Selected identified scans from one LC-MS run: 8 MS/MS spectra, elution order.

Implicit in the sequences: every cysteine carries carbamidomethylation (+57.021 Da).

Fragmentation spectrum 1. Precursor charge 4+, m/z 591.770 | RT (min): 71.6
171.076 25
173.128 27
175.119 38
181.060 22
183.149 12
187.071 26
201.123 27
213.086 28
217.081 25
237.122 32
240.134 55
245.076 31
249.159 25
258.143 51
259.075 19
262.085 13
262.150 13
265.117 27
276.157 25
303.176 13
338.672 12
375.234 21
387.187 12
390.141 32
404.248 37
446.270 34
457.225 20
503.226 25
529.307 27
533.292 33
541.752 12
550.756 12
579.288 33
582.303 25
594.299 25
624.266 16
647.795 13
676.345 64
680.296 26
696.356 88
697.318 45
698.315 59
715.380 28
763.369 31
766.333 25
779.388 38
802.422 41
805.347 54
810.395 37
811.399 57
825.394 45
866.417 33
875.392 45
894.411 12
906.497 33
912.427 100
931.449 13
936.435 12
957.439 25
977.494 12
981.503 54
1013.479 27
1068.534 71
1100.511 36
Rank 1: M[+15.9949]NQIKDEIEM[+15.9949]STSEYEKEK
Confidence: 99%
What each peak is:
171.076 25 ?
173.128 27 ?
175.119 38 ?
181.060 22 ?
183.149 12 ?
187.071 26 ?
201.123 27 ?
213.086 28 ?
217.081 25 ?
237.122 32 ?
240.134 55 ?
245.076 31 ?
249.159 25 ?
258.143 51 y2-18
259.075 19 ?
262.085 13 b2
262.150 13 ?
265.117 27 ?
276.157 25 y2
303.176 13 ?
338.672 12 ?
375.234 21 ?
387.187 12 int(EKE)
390.141 32 b3
404.248 37 y3
446.270 34 ?
457.225 20 ?
503.226 25 b4
529.307 27 ?
533.292 33 y4
541.752 12 y9-18^2
550.756 12 y9^2
579.288 33 ?
582.303 25 ?
594.299 25 ?
624.266 16 y10^2
647.795 13 ?
676.345 64 ?
680.296 26 ?
696.356 88 y5
697.318 45 ?
698.315 59 ?
715.380 28 ?
763.369 31 ?
766.333 25 ?
779.388 38 ?
802.422 41 ?
805.347 54 ?
810.395 37 ?
811.399 57 ?
825.394 45 y6
866.417 33 ?
875.392 45 b7
894.411 12 y7-18
906.497 33 ?
912.427 100 y7
931.449 13 ?
936.435 12 ?
957.439 25 ?
977.494 12 ?
981.503 54 ?
1013.479 27 y8
1068.534 71 ?
1100.511 36 y9

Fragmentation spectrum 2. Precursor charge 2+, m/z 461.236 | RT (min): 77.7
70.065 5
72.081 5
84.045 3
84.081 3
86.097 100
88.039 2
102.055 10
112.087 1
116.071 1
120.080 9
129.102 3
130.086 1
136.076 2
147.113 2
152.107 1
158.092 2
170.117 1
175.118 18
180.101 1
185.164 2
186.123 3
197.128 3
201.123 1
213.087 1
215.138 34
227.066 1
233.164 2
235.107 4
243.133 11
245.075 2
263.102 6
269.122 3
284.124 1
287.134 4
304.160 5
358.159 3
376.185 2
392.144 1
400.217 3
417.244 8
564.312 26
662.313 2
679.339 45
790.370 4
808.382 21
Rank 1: LEDFLER
Confidence: 99%
What each peak is:
70.065 5 ?
72.081 5 ?
84.045 3 immonium E-18
84.081 3 ?
86.097 100 immonium L/I
88.039 2 immonium D
102.055 10 immonium E
112.087 1 immonium R-17
116.071 1 ?
120.080 9 immonium F
129.102 3 ?
130.086 1 ?
136.076 2 ?
147.113 2 ?
152.107 1 ?
158.092 2 y1-17
170.117 1 ?
175.118 18 y1
180.101 1 ?
185.164 2 ?
186.123 3 ?
197.128 3 ?
201.123 1 ?
213.087 1 ?
215.138 34 a2
227.066 1 int(ED-18)
233.164 2 ?
235.107 4 int(DF-28)
243.133 11 b2
245.075 2 int(ED)
263.102 6 int(DF)
269.122 3 ?
284.124 1 ?
287.134 4 y2-17
304.160 5 y2
358.159 3 b3
376.185 2 int(DFL)
392.144 1 int(EDF)
400.217 3 y3-17
417.244 8 y3
564.312 26 y4
662.313 2 y5-17
679.339 45 y5
790.370 4 y6-18
808.382 21 y6

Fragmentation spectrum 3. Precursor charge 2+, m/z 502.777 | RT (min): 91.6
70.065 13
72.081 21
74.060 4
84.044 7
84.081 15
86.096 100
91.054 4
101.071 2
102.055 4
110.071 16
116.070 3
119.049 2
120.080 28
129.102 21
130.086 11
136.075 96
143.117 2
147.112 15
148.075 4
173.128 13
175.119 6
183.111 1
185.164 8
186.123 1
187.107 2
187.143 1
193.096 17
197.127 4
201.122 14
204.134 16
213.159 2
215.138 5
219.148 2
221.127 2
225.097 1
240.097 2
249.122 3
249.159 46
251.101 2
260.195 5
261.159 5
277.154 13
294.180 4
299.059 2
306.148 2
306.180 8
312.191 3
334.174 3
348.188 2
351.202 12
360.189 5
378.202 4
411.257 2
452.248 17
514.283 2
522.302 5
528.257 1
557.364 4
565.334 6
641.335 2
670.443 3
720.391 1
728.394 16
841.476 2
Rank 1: YLYITFGK
Confidence: 99%
What each peak is:
70.065 13 ?
72.081 21 ?
74.060 4 immonium T
84.044 7 ?
84.081 15 immonium K-17
86.096 100 immonium L/I
91.054 4 ?
101.071 2 ?
102.055 4 ?
110.071 16 ?
116.070 3 ?
119.049 2 ?
120.080 28 immonium F
129.102 21 y1-18
130.086 11 y1-17
136.075 96 immonium Y
143.117 2 ?
147.112 15 y1
148.075 4 ?
173.128 13 ?
175.119 6 ?
183.111 1 ?
185.164 8 ?
186.123 1 y2-18
187.107 2 y2-17
187.143 1 int(IT-28)
193.096 17 ?
197.127 4 int(IT-18)
201.122 14 ?
204.134 16 y2
213.159 2 ?
215.138 5 int(IT)
219.148 2 ?
221.127 2 int(TF-28)
225.097 1 ?
240.097 2 ?
249.122 3 int(TF)
249.159 46 a2
251.101 2 ?
260.195 5 ?
261.159 5 ?
277.154 13 b2
294.180 4 ?
299.059 2 ?
306.148 2 ?
306.180 8 ?
312.191 3 ?
334.174 3 y3-17
348.188 2 ?
351.202 12 y3
360.189 5 int(YIT-18)
378.202 4 int(YIT)
411.257 2 ?
452.248 17 y4
514.283 2 ?
522.302 5 ?
528.257 1 ?
557.364 4 ?
565.334 6 y5
641.335 2 ?
670.443 3 ?
720.391 1 ?
728.394 16 y6
841.476 2 y7

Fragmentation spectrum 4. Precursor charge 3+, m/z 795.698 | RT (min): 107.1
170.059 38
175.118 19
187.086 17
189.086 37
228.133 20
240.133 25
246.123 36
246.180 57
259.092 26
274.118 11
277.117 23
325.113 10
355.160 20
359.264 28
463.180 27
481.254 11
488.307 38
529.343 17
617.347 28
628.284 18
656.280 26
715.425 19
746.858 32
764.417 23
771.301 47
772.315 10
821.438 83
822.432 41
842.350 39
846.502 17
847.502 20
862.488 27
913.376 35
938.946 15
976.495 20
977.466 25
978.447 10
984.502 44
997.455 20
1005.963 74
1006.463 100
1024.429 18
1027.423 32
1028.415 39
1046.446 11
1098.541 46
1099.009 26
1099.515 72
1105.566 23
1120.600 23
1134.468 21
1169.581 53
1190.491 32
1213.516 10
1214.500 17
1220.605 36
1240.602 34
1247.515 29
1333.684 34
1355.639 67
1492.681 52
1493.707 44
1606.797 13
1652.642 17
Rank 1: TSWGSTCLHDAANYGFEEIVK
Confidence: 99%
What each peak is:
170.059 38 ?
175.118 19 ?
187.086 17 ?
189.086 37 b2
228.133 20 ?
240.133 25 ?
246.123 36 ?
246.180 57 y2
259.092 26 ?
274.118 11 ?
277.117 23 ?
325.113 10 ?
355.160 20 ?
359.264 28 y3
463.180 27 int(GFEE)
481.254 11 ?
488.307 38 y4
529.343 17 ?
617.347 28 y5
628.284 18 ?
656.280 26 ?
715.425 19 ?
746.858 32 y13^2
764.417 23 y6
771.301 47 ?
772.315 10 ?
821.438 83 y7
822.432 41 ?
842.350 39 ?
846.502 17 ?
847.502 20 ?
862.488 27 ?
913.376 35 ?
938.946 15 ?
976.495 20 ?
977.466 25 ?
978.447 10 ?
984.502 44 y8
997.455 20 y18-17^2
1005.963 74 y18^2
1006.463 100 y18^2 13C
1024.429 18 ?
1027.423 32 ?
1028.415 39 ?
1046.446 11 ?
1098.541 46 y9
1099.009 26 y19^2
1099.515 72 ?
1105.566 23 ?
1120.600 23 ?
1134.468 21 ?
1169.581 53 y10
1190.491 32 ?
1213.516 10 ?
1214.500 17 ?
1220.605 36 ?
1240.602 34 ?
1247.515 29 ?
1333.684 34 ?
1355.639 67 y12
1492.681 52 ?
1493.707 44 ?
1606.797 13 ?
1652.642 17 ?

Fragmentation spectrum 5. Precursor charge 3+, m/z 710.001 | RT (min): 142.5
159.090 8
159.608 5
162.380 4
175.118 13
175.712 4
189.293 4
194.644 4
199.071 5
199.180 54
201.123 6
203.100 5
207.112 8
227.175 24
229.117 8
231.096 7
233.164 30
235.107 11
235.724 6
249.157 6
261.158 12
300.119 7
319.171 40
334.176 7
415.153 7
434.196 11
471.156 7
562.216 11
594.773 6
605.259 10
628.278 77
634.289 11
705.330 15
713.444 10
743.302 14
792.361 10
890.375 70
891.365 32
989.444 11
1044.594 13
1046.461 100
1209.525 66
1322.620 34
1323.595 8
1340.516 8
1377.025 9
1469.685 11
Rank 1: LLDTESFLYGVFDGHDGSR
Confidence: 99%
What each peak is:
159.090 8 ?
159.608 5 ?
162.380 4 ?
175.118 13 y1
175.712 4 ?
189.293 4 ?
194.644 4 ?
199.071 5 ?
199.180 54 a2
201.123 6 int(LD-28)
203.100 5 int(TE-28)
207.112 8 int(SF-28)
227.175 24 b2
229.117 8 int(LD)
231.096 7 int(TE)
233.164 30 int(FL-28)
235.107 11 int(SF)
235.724 6 ?
249.157 6 ?
261.158 12 int(FL)
300.119 7 ?
319.171 40 y3
334.176 7 int(LYG)
415.153 7 ?
434.196 11 y4
471.156 7 ?
562.216 11 ?
594.773 6 ?
605.259 10 y11^2
628.278 77 y6
634.289 11 ?
705.330 15 ?
713.444 10 ?
743.302 14 y7
792.361 10 ?
890.375 70 y8
891.365 32 ?
989.444 11 y9
1044.594 13 ?
1046.461 100 y10
1209.525 66 y11
1322.620 34 y12
1323.595 8 ?
1340.516 8 ?
1377.025 9 ?
1469.685 11 y13

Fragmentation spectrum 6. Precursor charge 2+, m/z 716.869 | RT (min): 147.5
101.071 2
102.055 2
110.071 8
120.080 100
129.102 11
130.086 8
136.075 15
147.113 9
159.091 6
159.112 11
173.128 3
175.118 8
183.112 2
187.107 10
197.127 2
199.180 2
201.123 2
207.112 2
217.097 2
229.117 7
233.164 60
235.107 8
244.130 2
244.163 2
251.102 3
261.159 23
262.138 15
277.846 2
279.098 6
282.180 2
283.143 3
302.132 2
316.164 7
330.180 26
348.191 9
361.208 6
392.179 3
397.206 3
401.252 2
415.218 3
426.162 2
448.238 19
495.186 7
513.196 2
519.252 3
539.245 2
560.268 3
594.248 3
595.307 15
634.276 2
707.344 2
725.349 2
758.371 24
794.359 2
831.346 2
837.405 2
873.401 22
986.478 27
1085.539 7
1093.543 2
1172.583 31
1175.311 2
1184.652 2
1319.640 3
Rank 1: LFSVLDYFSVDK
Confidence: 99%
What each peak is:
101.071 2 ?
102.055 2 ?
110.071 8 ?
120.080 100 immonium F
129.102 11 y1-18
130.086 8 y1-17
136.075 15 immonium Y
147.113 9 y1
159.091 6 ?
159.112 11 int(SV-28)
173.128 3 ?
175.118 8 ?
183.112 2 ?
187.107 10 int(SV)
197.127 2 ?
199.180 2 ?
201.123 2 int(LD-28)
207.112 2 int(FS-28)
217.097 2 int(FS-18)
229.117 7 int(LD)
233.164 60 a2
235.107 8 int(FS)
244.130 2 y2-18
244.163 2 ?
251.102 3 int(DY-28)
261.159 23 b2
262.138 15 y2
277.846 2 ?
279.098 6 int(DY)
282.180 2 ?
283.143 3 ?
302.132 2 int(SVD)
316.164 7 ?
330.180 26 b3-18
348.191 9 b3
361.208 6 y3
392.179 3 int(LDY)
397.206 3 ?
401.252 2 ?
415.218 3 int(SVLD)
426.162 2 int(DYF)
448.238 19 y4
495.186 7 ?
513.196 2 int(DYFS)
519.252 3 ?
539.245 2 int(LDYF)
560.268 3 ?
594.248 3 ?
595.307 15 y5
634.276 2 ?
707.344 2 ?
725.349 2 ?
758.371 24 y6
794.359 2 ?
831.346 2 ?
837.405 2 ?
873.401 22 y7
986.478 27 y8
1085.539 7 y9
1093.543 2 ?
1172.583 31 y10
1175.311 2 ?
1184.652 2 ?
1319.640 3 y11

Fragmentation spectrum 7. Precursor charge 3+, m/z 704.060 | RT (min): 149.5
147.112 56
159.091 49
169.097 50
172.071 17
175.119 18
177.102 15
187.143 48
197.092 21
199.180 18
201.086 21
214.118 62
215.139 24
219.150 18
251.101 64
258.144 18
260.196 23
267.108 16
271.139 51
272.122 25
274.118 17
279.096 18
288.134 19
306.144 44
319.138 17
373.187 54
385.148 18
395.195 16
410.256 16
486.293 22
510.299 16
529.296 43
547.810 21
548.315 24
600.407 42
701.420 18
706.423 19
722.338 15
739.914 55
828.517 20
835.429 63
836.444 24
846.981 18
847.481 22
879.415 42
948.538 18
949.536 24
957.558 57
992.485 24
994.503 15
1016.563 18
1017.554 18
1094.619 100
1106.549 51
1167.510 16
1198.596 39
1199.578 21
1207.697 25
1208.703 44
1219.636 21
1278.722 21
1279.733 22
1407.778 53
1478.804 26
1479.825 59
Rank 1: VNGFTIAEAIHEEVLNLIK
Confidence: 90%
What each peak is:
147.112 56 y1
159.091 49 ?
169.097 50 ?
172.071 17 ?
175.119 18 ?
177.102 15 ?
187.143 48 y3^2
197.092 21 b2-17
199.180 18 ?
201.086 21 ?
214.118 62 b2
215.139 24 ?
219.150 18 ?
251.101 64 ?
258.144 18 ?
260.196 23 y2
267.108 16 ?
271.139 51 b3
272.122 25 int(AEA)
274.118 17 ?
279.096 18 ?
288.134 19 int(GFT-18)
306.144 44 int(GFT)
319.138 17 int(NGF)
373.187 54 ?
385.148 18 ?
395.195 16 ?
410.256 16 ?
486.293 22 ?
510.299 16 ?
529.296 43 ?
547.810 21 y9^2
548.315 24 y9^2 13C
600.407 42 y5
701.420 18 ?
706.423 19 ?
722.338 15 ?
739.914 55 y13^2
828.517 20 y7
835.429 63 ?
836.444 24 ?
846.981 18 y15^2
847.481 22 y15^2 13C
879.415 42 ?
948.538 18 ?
949.536 24 ?
957.558 57 y8
992.485 24 ?
994.503 15 ?
1016.563 18 ?
1017.554 18 ?
1094.619 100 y9
1106.549 51 ?
1167.510 16 ?
1198.596 39 ?
1199.578 21 ?
1207.697 25 y10
1208.703 44 ?
1219.636 21 ?
1278.722 21 y11
1279.733 22 y11 13C
1407.778 53 y12
1478.804 26 y13
1479.825 59 ?

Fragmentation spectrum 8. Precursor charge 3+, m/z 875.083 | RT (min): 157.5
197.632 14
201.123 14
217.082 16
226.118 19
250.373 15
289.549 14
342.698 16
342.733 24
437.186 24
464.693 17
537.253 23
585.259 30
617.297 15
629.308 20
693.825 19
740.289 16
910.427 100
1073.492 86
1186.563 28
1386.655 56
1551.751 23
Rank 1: TRPDDPLDYLAEYLFQNNPQVD
Confidence: 90%
What each peak is:
197.632 14 ?
201.123 14 ?
217.082 16 ?
226.118 19 int(PQ)
250.373 15 ?
289.549 14 ?
342.698 16 ?
342.733 24 ?
437.186 24 ?
464.693 17 ?
537.253 23 b9^2
585.259 30 b5
617.297 15 ?
629.308 20 b11^2
693.825 19 b12^2
740.289 16 ?
910.427 100 b8
1073.492 86 b9
1186.563 28 b10
1386.655 56 b12
1551.751 23 ?

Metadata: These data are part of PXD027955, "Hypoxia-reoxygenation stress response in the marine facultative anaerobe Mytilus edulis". The sample was obtained from Mytilus edulis. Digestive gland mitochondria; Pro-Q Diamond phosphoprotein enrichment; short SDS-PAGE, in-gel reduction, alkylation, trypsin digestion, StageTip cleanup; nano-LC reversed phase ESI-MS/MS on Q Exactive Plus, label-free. The sample: material: digestive gland mitochondria; extract: phosphoprotein enrichment; treatment: normoxic control. Cleaved with trypsin.